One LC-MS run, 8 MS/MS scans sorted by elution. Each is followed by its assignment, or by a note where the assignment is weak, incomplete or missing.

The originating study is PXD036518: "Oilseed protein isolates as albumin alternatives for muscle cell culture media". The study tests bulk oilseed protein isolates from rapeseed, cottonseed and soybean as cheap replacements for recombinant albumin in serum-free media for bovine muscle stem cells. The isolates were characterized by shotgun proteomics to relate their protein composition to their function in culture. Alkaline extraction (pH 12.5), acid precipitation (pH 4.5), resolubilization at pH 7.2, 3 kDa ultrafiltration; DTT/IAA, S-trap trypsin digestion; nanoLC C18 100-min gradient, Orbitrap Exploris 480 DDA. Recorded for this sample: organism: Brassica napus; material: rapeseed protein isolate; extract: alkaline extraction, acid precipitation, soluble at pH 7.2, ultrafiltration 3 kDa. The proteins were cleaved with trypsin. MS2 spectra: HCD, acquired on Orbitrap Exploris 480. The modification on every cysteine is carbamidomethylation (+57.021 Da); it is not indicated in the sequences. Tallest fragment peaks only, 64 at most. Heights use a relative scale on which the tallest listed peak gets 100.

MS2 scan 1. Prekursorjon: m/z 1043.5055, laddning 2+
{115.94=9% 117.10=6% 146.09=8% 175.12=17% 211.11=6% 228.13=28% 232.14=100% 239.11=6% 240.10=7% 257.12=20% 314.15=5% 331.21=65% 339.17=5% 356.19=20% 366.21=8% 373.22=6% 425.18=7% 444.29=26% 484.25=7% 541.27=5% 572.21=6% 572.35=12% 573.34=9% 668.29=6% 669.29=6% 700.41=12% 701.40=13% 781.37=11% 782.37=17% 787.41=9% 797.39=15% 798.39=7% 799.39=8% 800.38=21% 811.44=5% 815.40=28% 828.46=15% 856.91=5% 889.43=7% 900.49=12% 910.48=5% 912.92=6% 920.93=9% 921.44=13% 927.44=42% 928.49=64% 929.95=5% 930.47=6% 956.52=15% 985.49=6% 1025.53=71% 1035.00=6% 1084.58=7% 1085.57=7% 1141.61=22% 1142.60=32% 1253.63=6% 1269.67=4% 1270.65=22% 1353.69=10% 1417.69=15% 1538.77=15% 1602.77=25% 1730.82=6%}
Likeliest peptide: VQQQGQM[Oxidation]Q[Deamidated]GQQQQQIVGR
Estimated probability: 0.70
Other candidates: VQQQGQM[Oxidation]QGQ[Deamidated]QQQQIVGR [0.25]
Localization is not certain.
Assignments, assuming the first:
- y1, 175.12
- b2-NH3, 211.11
- b2, 228.13
- y2, 232.14
- internal QQ, 257.12
- internal QQG, 314.15
- y3, 331.21
- b3-NH3, 339.17
- b3, 356.19
- y4, 444.29
- b4, 484.25
- b5, 541.27
- y5, 572.35
- y6, 700.41
- y7-NH3, 811.44
- y7, 828.46
- y16^2, 929.95
- y8, 956.52
- p-NH3^2, 1035.00
- y9, 1084.58
- y10, 1141.61
- y11-NH3, 1253.63
- y11, 1270.65
- y12-CH4SO, 1353.69
- y12, 1417.69
- y14-CH4SO, 1538.77
- y14, 1602.77
- y15, 1730.82

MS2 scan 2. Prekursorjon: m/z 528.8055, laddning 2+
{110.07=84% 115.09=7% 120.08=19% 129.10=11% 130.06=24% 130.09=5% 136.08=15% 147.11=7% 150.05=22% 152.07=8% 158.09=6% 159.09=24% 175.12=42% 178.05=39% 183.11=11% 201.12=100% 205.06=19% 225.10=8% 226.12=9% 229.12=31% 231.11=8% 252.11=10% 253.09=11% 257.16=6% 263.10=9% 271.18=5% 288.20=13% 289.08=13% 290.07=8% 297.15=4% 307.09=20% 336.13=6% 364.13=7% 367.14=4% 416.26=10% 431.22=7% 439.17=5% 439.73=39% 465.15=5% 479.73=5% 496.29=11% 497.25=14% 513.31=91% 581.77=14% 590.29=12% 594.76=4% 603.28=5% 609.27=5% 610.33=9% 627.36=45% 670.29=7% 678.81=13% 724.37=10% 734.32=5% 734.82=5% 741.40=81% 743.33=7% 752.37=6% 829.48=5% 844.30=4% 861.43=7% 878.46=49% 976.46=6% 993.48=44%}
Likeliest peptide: LNNQLEVVK
Estimated probability: 0.25
Other candidates: ISPETIAGLR [0.15]; something else [0.60]
The fragments do not clearly separate these candidates.
Assignments, assuming the first:
- y1-H2O, 129.10
- y1-NH3, 130.09
- y1, 147.11
- y7, 829.48

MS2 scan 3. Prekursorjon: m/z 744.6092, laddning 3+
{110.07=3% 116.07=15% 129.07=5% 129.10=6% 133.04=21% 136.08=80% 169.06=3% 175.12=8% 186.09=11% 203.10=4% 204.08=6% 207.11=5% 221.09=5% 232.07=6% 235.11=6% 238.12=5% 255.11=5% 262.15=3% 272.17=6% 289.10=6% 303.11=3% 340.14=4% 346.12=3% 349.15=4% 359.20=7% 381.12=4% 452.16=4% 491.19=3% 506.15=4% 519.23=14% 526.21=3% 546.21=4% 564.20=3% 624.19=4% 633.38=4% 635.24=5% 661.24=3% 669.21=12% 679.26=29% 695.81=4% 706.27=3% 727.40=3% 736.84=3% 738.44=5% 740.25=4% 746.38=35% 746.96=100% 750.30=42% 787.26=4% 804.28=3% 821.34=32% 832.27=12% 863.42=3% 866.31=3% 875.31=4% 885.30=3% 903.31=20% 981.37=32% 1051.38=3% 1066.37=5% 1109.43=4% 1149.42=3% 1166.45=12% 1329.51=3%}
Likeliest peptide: YGCCGAYAYGQCAACCSRP
Estimated probability: 0.99
Other candidates: none close
Chemical formula: C89H130N28O30S5 | Mass error: -2.4 ppm | Explained intensity: 66% | Backbone bonds with an ion: 15 of 18
Assignments:
- y1, 116.07
- internal GA, 129.07
- imm C(cam), 133.04
- imm Y, 136.08
- internal GQ, 186.09
- internal CA-CO, 204.08
- internal AY-CO, 207.11
- b2, 221.09
- internal CA, 232.07
- internal AY, 235.11
- y2, 272.17
- internal QC, 289.10
- internal CAA, 303.11
- y5^2, 340.14
- internal GQC, 346.12
- internal YGQ, 349.15
- y3, 359.20
- b3, 381.12
- internal CGAY, 452.16
- y8^2, 491.19
- y4, 519.23
- y9-H2O^2, 546.21
- internal CCSR, 564.20
- b6, 669.21
- y5, 679.26
- y6, 750.30
- a7, 804.28
- y7, 821.34
- b7, 832.27
- a8, 875.31
- b8-H2O, 885.30
- b8, 903.31
- y8, 981.37
- b9, 1066.37
- y9, 1109.43
- y10-NH3, 1149.42
- y10, 1166.45
- y11, 1329.51

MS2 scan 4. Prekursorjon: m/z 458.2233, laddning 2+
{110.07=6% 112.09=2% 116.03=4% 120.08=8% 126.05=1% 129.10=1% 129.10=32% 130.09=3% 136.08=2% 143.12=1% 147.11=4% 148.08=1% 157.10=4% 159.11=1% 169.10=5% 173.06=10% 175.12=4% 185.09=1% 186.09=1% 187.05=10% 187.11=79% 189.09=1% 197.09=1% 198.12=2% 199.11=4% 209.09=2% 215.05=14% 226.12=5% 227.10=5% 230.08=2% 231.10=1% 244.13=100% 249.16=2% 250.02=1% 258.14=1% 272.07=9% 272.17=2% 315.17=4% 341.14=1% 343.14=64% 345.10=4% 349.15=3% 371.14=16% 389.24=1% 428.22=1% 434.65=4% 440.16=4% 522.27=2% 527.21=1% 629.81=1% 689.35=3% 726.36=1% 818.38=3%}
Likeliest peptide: PENADLEK
Estimated probability: 0.75
Other candidates: something else [0.25]
Assignments:
- y1-H2O, 129.10
- y1-NH3, 130.09
- y1, 147.11
- a2, 199.11
- b2-H2O, 209.09
- b2, 227.10
- y2-H2O, 258.14
- b3, 341.14
- y3, 389.24
- b5, 527.21
- y6, 689.35
- y7, 818.38

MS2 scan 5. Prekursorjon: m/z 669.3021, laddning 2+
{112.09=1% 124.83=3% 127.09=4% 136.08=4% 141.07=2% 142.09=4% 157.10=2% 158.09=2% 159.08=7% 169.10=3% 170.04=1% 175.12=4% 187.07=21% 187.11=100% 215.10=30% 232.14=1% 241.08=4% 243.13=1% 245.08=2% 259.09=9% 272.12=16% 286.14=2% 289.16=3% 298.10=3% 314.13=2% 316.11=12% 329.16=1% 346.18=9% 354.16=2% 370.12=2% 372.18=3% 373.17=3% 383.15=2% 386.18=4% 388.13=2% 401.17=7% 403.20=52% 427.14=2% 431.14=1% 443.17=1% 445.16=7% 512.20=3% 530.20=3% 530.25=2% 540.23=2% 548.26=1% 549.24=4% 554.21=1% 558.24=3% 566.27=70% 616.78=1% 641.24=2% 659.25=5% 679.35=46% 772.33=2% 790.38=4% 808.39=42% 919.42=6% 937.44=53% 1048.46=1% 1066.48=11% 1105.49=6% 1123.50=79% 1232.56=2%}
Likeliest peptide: DVGEEELYGGGGR
Estimated probability: 0.75
Other candidates: something else [0.25]
Assignments:
- imm R-NH3, 112.09
- imm Y, 136.08
- internal VG, 157.10
- y1-NH3, 158.09
- internal GE-CO, 159.08
- y1, 175.12
- internal GE, 187.07
- a2, 187.11
- b2, 215.10
- y2, 232.14
- internal EE-H2O, 241.08
- internal EL, 243.13
- internal EE, 259.09
- b3, 272.12
- internal VGE, 286.14
- y3, 289.16
- internal GEE-H2O, 298.10
- internal GEE, 316.11
- y4-NH3, 329.16
- y4, 346.18
- internal EEL-H2O, 354.16
- internal EEE-H2O, 370.12
- internal EEL, 372.18
- a4, 373.17
- b4-H2O, 383.15
- y5-NH3, 386.18
- internal EEE, 388.13
- b4, 401.17
- y5, 403.20
- internal GEEE, 445.16
- b5-H2O, 512.20
- b5, 530.20
- y6-NH3, 549.24
- y6, 566.27
- b6-H2O, 641.24
- b6, 659.25
- y7, 679.35
- b7, 772.33
- y8-H2O, 790.38
- y8, 808.39
- y9-H2O, 919.42
- y9, 937.44
- y10-H2O, 1048.46
- y10, 1066.48
- y11-H2O, 1105.49
- y11, 1123.50

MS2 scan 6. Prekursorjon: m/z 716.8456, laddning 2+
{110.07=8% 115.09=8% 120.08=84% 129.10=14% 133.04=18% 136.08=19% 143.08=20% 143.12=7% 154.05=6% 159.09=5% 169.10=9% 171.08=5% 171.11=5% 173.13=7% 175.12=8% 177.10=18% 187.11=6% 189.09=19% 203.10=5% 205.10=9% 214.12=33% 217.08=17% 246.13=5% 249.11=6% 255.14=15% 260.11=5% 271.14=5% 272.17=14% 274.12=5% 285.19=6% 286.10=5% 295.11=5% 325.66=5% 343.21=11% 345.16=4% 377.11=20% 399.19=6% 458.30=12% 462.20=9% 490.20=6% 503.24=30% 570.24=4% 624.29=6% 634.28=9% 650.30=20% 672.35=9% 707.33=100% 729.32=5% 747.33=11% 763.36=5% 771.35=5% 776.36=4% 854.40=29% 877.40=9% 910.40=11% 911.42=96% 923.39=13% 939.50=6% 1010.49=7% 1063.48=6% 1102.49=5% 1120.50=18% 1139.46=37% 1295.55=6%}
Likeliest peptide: AAAVGWTAAHFTTE
Estimated probability: 0.98
Other candidates: none close
Chemical formula: C65H93N17O20 | Mass error: -1.1 ppm | Explained intensity: 24% | Backbone bonds with an ion: 8 of 13
Assignments:
- imm H, 110.07
- a2, 115.09
- imm F, 120.08
- b2, 143.08
- imm W, 159.09
- b3, 214.12
- y2, 249.11
- internal GWT, 345.16
- y5, 634.28
- y7, 776.36
- y8, 877.40
- y9, 1063.48
- y10-H2O, 1102.49
- y10, 1120.50

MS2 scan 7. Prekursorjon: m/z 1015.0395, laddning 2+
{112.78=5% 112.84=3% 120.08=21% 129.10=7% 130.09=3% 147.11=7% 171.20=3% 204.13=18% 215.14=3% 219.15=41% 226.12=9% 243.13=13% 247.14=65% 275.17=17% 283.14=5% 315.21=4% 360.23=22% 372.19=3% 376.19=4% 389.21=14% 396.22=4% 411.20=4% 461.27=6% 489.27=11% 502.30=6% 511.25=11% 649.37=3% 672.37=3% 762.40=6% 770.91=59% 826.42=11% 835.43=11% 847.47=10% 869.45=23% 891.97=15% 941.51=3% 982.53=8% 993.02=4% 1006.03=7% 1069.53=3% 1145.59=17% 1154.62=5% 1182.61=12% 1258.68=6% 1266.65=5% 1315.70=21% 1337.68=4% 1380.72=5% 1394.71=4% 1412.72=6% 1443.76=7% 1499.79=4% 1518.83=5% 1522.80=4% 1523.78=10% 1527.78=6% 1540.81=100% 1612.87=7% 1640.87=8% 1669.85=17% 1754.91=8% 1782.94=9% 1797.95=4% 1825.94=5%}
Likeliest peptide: no confident match

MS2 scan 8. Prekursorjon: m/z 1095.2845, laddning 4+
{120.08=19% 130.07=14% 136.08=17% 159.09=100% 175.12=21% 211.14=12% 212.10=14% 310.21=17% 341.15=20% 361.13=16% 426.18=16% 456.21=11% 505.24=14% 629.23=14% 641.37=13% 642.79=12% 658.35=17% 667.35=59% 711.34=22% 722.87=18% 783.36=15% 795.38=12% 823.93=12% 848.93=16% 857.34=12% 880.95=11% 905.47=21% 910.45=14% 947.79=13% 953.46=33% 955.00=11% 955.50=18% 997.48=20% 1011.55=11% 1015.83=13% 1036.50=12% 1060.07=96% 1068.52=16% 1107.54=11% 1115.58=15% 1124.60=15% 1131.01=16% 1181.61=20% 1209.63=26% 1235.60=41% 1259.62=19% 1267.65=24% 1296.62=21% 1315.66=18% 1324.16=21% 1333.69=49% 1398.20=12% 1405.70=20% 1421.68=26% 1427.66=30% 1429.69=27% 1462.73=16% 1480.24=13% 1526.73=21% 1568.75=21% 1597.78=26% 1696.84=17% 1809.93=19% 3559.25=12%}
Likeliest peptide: SGDTIATHPGVAQWFYNN[Deamidated]GNQPLVIVAVMDLASHQNQLDR
Estimated probability: 0.80
Other candidates: SGDTIATHPGVAQWFYN[Deamidated]NGNQPLVIVAVMDLASHQNQLDR [0.15]
Localization is not certain.
Assignments, assuming the first:
- imm F, 120.08
- imm Y, 136.08
- imm W, 159.09
- y1, 175.12
- internal PL, 211.14
- internal PLV, 310.21
- b4, 361.13
- b5-H2O, 456.21
- b14^2, 711.34
- b8, 783.36
- y15^2, 848.93
- y16^2, 905.47
- y7, 910.45
- y17^2, 955.00
- y17^2 iso1, 955.50
- y8, 997.48
- y18^2, 1011.55
- b11, 1036.50
- y19^2, 1060.07
- y9, 1068.52
- b12, 1107.54
- y20-NH3^2, 1115.58
- y10, 1181.61
- y22^2, 1209.63
- b13, 1235.60
- y11, 1296.62
- y24-NH3^2, 1315.66
- y24^2, 1324.16
- y25^2, 1405.70
- b14, 1421.68
- y12, 1427.66
- y13, 1526.73
- b15, 1568.75
- y14, 1597.78
- y15, 1696.84
- y16, 1809.93